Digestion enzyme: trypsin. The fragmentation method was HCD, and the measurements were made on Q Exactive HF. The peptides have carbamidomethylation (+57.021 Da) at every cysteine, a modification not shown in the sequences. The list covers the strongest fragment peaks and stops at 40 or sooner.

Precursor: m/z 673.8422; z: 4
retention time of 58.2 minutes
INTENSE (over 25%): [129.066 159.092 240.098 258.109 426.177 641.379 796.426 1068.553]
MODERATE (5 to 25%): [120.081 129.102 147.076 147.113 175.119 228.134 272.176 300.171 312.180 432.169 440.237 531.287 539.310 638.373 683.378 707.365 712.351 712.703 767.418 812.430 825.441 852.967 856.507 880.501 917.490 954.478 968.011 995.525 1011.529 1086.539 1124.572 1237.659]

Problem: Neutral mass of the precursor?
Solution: 2691.340 Da, from (m/z − 1.00728) × 4.

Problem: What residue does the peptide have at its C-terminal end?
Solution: Arginine (R).

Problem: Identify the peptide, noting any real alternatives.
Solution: EQWLNSTEIPEKLEDLEVVQHR, probability 99%

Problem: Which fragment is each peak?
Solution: y1 175.119; y2 312.180; y3 440.237; y4 539.310; y5 638.373; y6 767.418; y7 880.501; y8 995.525; y9 1124.572; y10 1237.659; y11^2 683.378; y13^2 796.426; y13^3 531.287; y14^2 852.967; y15^2 917.490; y16^2 968.011; y17^2 1011.529; y18^2 1068.553; y18^3 712.703; y20^3 812.430; b2 258.109; b2-H2O 240.098; b3-H2O 426.177; b16-H2O^2 954.478; internal-LN 228.134; internal-WL-CO 272.176; internal-WL 300.171; internal-PEKLED 712.351; imm(W) 159.092